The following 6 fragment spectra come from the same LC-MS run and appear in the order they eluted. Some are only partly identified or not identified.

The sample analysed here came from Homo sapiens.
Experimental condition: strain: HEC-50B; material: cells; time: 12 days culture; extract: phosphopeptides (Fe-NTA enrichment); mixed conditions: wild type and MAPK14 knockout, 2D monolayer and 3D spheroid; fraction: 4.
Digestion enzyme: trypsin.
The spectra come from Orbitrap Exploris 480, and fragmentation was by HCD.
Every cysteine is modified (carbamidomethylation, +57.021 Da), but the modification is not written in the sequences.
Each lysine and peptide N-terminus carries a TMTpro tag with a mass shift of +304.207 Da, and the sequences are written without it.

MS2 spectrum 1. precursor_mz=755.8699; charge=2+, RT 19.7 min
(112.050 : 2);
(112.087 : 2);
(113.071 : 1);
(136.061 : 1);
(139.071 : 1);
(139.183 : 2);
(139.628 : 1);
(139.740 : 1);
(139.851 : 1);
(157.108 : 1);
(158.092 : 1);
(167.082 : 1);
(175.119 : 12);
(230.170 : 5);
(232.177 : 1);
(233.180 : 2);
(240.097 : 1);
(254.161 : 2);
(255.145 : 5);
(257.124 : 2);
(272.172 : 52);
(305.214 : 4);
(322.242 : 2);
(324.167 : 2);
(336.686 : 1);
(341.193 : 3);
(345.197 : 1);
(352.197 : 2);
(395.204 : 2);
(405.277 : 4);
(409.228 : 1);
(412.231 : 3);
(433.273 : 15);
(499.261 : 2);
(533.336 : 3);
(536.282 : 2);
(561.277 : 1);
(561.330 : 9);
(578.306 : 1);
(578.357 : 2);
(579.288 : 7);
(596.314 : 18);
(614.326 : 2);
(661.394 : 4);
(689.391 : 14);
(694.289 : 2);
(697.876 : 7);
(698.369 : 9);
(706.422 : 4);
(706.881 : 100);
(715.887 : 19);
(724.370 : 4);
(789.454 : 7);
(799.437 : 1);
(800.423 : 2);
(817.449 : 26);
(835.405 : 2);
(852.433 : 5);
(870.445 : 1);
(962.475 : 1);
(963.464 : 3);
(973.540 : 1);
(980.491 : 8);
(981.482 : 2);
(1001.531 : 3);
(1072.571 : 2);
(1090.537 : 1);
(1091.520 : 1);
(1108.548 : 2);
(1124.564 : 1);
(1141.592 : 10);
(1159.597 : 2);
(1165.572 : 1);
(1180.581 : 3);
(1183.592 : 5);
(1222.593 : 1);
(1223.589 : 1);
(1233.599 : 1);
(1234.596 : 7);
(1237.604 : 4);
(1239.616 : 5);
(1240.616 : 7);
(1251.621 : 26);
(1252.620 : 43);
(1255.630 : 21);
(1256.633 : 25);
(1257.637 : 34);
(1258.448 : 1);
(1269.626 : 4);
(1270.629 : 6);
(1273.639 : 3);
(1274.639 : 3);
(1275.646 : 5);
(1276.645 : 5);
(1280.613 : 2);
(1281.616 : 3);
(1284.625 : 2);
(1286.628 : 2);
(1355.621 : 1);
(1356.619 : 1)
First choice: QQQQPSAS[+79.9663]PR
Reliability: 0.99
Next best: none
Peak identities: 112.087 imm R-NH3, 157.108 y1-H2O, 158.092 y1-NH3, 175.119 y1, 254.161 y2-H2O, 255.145 y2-NH3, 257.124 int. QQ, 272.172 y2, 305.214 cleaved tag, 341.193 y3-H3PO4, 405.277 a1, 412.231 y4-H3PO4, 433.273 b1, 499.261 y5-H3PO4, 533.336 a2, 561.330 b2, 596.314 y6-H3PO4, 661.394 a3, 689.391 b3, 694.289 y6, 706.881 p-H3PO4²⁺, 724.370 y7-H3PO4, 789.454 a4, 799.437 b4-H2O, 800.423 b4-NH3, 817.449 b4, 852.433 y8-H3PO4, 973.540 a6, 980.491 y9-H3PO4, 1001.531 b6, 1072.571 b7, 1141.592 b8-H3PO4

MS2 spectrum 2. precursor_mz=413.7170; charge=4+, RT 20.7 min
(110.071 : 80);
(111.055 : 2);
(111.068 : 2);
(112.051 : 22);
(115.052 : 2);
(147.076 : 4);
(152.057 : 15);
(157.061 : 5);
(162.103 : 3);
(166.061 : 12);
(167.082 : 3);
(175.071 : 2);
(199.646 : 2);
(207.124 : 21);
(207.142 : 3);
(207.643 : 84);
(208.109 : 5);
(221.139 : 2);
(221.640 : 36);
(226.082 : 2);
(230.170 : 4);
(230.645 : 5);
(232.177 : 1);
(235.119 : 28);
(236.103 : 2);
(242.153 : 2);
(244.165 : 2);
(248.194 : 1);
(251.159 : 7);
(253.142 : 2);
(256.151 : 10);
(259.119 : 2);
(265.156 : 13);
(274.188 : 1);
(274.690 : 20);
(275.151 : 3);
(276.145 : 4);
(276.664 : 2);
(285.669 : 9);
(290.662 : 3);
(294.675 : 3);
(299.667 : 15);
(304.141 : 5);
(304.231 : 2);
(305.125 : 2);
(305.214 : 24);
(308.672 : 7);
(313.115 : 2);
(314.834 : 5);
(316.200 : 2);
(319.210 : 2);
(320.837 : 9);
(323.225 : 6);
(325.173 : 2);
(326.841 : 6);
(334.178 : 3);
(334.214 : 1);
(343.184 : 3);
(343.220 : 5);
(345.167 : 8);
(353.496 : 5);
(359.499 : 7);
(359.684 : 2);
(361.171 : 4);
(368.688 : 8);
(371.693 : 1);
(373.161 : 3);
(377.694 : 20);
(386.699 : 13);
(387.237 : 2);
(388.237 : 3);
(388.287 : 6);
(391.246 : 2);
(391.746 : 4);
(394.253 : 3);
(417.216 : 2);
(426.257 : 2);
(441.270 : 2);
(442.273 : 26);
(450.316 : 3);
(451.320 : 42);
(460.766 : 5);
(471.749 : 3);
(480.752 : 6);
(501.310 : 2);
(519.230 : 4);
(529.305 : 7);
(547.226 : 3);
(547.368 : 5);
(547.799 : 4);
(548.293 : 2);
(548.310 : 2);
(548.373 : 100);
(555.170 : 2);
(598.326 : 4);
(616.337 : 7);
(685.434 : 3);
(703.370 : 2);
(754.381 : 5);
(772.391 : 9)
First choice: HSSSS[+79.9663]PHPK
Reliability: 0.98
Next best: none
Peak identities: 110.071 imm H, 147.076 int. SS-CO, 157.061 int. SS-H2O, 175.071 int. SS, 207.124 int. PH-CO, 221.640 b1²⁺, 235.119 int. PH, 256.151 b2-H2O²⁺, 265.156 b2²⁺, 274.690 y2²⁺, 299.667 b3-H2O²⁺, 305.214 cleaved tag, 308.672 b3²⁺, 343.184 b4-H2O²⁺, 343.220 y3²⁺, 386.699 b5-H3PO4²⁺, 391.746 y4²⁺, 426.257 y5-H3PO4²⁺, 442.273 b1, 451.320 y1, 501.310 a2, 529.305 b2, 548.373 y2, 598.326 b3-H2O, 616.337 b3, 685.434 y3, 703.370 b4, 772.391 b5-H3PO4

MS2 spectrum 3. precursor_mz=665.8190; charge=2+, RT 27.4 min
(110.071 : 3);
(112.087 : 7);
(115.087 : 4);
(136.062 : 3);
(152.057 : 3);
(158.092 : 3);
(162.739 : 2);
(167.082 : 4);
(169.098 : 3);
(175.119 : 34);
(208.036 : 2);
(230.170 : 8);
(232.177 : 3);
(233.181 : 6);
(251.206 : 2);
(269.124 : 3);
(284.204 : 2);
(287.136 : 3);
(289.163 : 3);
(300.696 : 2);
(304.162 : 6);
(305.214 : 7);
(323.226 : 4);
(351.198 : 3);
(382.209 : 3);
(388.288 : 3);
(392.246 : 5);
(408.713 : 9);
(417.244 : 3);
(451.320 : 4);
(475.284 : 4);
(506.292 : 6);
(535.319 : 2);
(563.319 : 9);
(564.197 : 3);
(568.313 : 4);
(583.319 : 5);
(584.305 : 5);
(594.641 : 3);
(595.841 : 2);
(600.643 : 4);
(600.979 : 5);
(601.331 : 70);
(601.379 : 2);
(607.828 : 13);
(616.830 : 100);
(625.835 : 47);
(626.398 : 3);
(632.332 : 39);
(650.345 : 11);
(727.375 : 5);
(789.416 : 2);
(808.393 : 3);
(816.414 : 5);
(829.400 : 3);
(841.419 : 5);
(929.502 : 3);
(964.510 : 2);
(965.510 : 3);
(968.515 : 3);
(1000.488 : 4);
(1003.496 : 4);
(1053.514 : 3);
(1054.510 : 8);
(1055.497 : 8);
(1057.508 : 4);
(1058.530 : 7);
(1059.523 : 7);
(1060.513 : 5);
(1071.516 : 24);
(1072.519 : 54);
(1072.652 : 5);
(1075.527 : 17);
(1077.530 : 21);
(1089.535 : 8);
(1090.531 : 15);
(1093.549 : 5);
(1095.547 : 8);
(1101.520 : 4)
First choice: SNGS[+79.9663]PSLER
Reliability: 0.99
Next best: none
Peak identities: 112.087 imm R-NH3, 158.092 y1-NH3, 175.119 y1, 287.136 y2-NH3, 304.162 y2, 305.214 cleaved tag, 392.246 b1, 417.244 y3, 506.292 b2, 535.319 a3, 583.319 y5-H2O, 584.305 y5-NH3, 601.331 y5, 616.830 p-H3PO4²⁺, 632.332 b4-H3PO4, 727.375 y7-H3PO4, 816.414 b6-H3PO4, 841.419 y8-H3PO4, 929.502 b7-H3PO4

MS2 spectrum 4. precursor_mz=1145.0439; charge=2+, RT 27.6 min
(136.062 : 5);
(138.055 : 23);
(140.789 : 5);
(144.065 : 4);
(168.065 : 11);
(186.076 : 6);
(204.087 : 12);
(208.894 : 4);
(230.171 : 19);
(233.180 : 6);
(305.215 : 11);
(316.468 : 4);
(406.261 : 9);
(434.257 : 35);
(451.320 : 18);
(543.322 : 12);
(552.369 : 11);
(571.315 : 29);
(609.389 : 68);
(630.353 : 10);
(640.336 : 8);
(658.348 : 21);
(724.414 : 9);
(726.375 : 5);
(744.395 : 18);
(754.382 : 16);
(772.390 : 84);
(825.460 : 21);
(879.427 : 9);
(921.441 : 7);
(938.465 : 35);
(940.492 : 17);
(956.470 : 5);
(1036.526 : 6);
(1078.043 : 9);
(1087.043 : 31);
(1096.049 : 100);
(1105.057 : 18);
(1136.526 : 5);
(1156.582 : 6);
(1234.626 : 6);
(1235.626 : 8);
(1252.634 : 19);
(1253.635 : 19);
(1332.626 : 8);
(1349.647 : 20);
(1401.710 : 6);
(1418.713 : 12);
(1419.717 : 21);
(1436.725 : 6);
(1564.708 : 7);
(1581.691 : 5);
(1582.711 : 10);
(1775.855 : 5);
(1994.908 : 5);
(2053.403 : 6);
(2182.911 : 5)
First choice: EHSNPS[+79.9663]PSQDTDGTK isolated at M+1
Reliability: 0.90
Next best: EHSNPSPS[+79.9663]QDTDGTK isolated at M+1 [0.05]
Peak identities, assuming the first: 305.215 cleaved tag, 406.261 a1, 434.257 b1, 451.320 y1, 543.322 a2, 552.369 y2, 571.315 b2, 609.389 y3, 630.353 a3, 640.336 b3-H2O, 658.348 b3, 724.414 y4, 744.395 a4, 754.382 b4-H2O, 772.390 b4, 825.460 y5, 938.465 b6-H3PO4, 940.492 y6, 1234.626 y9-H2O, 1235.626 y9-H2O+i, 1252.634 y9, 1253.635 y9+i, 1418.713 y11-H3PO4, 1419.717 y11-H3PO4+i

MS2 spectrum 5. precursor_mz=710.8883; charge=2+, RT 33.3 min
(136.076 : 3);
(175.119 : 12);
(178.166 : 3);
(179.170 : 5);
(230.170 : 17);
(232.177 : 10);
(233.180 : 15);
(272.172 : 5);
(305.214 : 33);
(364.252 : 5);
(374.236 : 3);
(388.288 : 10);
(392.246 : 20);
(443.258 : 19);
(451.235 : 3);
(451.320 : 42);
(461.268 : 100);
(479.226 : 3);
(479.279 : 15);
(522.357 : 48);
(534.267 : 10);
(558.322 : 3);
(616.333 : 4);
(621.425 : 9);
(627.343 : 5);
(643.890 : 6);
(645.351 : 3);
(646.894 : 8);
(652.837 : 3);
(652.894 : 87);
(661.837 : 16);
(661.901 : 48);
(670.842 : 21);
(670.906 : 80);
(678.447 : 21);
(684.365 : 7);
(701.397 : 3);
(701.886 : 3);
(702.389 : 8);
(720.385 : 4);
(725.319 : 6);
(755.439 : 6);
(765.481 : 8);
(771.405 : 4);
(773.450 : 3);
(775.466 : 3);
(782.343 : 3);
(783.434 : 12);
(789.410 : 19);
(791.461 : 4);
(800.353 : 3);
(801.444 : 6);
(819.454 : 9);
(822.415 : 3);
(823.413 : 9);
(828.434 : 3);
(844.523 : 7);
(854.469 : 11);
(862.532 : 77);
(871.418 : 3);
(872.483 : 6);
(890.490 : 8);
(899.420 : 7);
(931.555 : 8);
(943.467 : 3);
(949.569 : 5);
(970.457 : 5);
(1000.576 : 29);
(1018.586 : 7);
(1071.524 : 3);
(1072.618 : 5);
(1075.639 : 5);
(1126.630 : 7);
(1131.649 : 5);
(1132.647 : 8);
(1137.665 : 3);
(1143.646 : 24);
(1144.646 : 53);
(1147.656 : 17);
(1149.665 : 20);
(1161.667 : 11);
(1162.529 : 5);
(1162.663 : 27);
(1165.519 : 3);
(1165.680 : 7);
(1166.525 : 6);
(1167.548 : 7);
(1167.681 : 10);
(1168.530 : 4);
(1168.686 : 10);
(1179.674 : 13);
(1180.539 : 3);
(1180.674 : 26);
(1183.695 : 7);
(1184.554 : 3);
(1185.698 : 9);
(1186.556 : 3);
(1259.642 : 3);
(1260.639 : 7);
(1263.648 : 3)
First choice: SS[+79.9663]PSGVAK
Reliability: 0.99
Next best: none
Peak identities: 305.214 cleaved tag, 364.252 a1, 374.236 y5-H2O²⁺, 392.246 b1, 451.320 y1, 461.268 b2-H3PO4, 522.357 y2, 558.322 b3-H3PO4, 621.425 y3, 645.351 b4-H3PO4, 661.901 p-H3PO4²⁺, 678.447 y4, 701.886 p-H2O²⁺, 725.319 b4-H2O, 765.481 y5, 782.343 b5-H2O, 800.353 b5, 801.444 b6-H3PO4, 844.523 y6-H2O, 862.532 y6, 872.483 b7-H3PO4, 899.420 b6, 931.555 y7-H3PO4, 970.457 b7

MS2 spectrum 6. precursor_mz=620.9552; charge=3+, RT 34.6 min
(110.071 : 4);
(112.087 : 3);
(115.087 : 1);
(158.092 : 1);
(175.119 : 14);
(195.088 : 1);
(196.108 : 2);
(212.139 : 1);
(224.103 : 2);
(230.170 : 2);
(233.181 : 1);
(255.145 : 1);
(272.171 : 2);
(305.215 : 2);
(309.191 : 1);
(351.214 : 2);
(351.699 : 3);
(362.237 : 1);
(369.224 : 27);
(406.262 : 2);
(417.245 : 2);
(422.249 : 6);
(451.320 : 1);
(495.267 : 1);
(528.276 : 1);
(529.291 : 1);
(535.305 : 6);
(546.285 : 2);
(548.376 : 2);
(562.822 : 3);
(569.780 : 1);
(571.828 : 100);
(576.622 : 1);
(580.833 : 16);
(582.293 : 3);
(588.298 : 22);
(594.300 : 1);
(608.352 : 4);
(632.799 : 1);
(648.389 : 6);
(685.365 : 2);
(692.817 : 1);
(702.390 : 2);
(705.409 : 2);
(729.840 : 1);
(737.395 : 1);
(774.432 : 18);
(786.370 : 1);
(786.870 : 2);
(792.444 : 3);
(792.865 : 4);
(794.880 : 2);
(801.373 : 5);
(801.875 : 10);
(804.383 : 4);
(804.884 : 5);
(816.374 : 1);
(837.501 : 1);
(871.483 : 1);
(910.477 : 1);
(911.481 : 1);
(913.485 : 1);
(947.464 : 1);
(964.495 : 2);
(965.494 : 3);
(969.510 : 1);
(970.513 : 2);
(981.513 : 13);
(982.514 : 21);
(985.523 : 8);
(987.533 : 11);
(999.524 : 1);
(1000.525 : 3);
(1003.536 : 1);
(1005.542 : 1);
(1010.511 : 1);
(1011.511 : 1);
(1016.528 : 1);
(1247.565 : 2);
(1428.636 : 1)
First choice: GHGS[+79.9663]SSFDRELER
Reliability: 0.80
Next best: GHGSSS[+79.9663]FDRELER [0.05]; GHGSS[+79.9663]SFDRELER [0.05]
Peak identities, assuming the first: 110.071 imm H, 112.087 imm R-NH3, 158.092 y1-NH3, 175.119 y1, 305.215 cleaved tag, 351.699 y5²⁺, 362.237 b1, 417.245 y3, 528.276 y4-H2O, 546.285 y4, 569.780 y9²⁺, 588.298 p-H3PO4³⁺, 632.799 y11-H3PO4²⁺, 685.365 y5-NH3, 702.390 y5, 947.464 y7-NH3